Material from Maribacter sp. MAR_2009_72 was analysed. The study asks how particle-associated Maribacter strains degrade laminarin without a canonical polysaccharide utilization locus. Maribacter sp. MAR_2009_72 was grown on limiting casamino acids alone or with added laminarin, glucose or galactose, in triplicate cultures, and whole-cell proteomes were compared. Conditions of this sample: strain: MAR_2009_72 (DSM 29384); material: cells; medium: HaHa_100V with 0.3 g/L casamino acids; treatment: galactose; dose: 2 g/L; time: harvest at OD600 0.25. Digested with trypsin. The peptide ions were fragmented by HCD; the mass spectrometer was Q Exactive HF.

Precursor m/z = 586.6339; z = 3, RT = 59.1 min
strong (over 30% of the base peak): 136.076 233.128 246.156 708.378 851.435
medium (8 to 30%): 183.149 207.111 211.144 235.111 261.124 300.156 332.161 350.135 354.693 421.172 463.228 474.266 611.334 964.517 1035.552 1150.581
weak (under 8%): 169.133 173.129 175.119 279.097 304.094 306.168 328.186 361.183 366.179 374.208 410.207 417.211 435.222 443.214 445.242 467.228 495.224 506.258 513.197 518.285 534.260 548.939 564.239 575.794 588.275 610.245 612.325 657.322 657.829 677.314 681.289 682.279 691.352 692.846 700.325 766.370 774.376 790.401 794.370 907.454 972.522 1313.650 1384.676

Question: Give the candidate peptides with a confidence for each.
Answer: LPYAYDALE[Methyl]PHIDAR (probable, 90%)

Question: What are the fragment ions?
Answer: 136.076 is immonium Y, 175.119 is y1, 183.149 is a2, 211.144 is b2, 233.128 is int PY-CO, 246.156 is y2, 261.124 is int PY, 279.097 is int YD, 300.156 is int DAL, 306.168 is y5^2+, 328.186 is int ALE[Methyl], 332.161 is int PYA, 350.135 is int AYD, 354.693 is y6^2+, 361.183 is y3, 366.179 is int HID, 374.208 is b3, 417.211 is y7-H2O^2+, 421.172 is int AYDA, 443.214 is int DALE[Methyl], 445.242 is b4, 463.228 is int PHID, 474.266 is y4, 495.224 is int PYAY, 513.197 is int YAYD, 518.285 is y9^2+, 548.939 is y14^3+, 575.794 is y10^2+, 610.245 is int PYAYD, 657.322 is y11^2+, 657.829 is y11^2+ M+1, 681.289 is int PYAYDA, 691.352 is y6-NH3, 692.846 is y12^2+, 708.378 is y6, 774.376 is y13^2+, 794.370 is b7, 851.435 is y7, 907.454 is b8, 964.517 is y8, 1035.552 is y9, 1150.581 is y10, 1313.650 is y11, 1384.676 is y12